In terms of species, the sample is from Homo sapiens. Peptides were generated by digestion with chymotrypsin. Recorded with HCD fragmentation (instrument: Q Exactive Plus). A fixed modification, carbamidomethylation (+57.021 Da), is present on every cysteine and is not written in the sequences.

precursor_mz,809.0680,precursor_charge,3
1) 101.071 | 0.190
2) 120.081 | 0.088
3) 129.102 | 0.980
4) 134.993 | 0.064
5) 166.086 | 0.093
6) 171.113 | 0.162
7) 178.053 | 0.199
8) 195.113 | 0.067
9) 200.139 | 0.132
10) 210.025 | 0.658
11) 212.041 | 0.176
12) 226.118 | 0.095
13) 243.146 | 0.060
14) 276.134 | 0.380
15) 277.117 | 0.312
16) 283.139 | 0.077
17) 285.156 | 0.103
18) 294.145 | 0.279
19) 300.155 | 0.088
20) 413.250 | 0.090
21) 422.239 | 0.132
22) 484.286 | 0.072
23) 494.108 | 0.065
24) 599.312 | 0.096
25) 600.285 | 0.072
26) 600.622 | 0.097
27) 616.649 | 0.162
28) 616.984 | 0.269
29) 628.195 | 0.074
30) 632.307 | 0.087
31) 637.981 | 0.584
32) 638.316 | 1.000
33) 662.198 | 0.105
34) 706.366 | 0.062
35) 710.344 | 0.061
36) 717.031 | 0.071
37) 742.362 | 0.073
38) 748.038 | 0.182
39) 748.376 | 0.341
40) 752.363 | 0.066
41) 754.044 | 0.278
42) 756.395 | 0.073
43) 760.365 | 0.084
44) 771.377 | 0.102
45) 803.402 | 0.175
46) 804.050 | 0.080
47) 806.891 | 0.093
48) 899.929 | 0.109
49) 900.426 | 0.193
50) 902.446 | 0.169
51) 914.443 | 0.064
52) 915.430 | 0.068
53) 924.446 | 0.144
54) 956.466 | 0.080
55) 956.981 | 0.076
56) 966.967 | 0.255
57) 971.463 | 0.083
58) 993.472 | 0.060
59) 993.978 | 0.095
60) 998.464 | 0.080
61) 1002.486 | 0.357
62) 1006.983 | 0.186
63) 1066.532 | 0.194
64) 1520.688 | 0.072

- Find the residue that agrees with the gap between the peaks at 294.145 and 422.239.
  Observed difference: 128.094. Matching residue: lysine (K). Residue mass: 128.095.

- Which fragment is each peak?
  166.09 y1, 294.15 y2, 422.24 y3, 971.46 y16(2+), 1006.98 y17(2+), 771.38 y20(3+), 171.11 b2, 285.16 b3, 413.25 b4, 484.29 b5, 599.31 b6, 756.40 b14(2+), 902.45 b16(2+), 966.97 b17(2+), 1002.49 b18(2+), 1066.53 b19(2+), 276.13 y2-H2O, 277.12 y2-NH3, 993.47 b18-H2O(2+), 993.98 b18-NH3(2+), 803.40 prec-NH3(3+), 300.16 int(ADL), 101.07 imm Q, 120.08 imm F

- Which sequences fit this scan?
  {"IGNKADLEAQRDVTYEEAKQF": "99%"}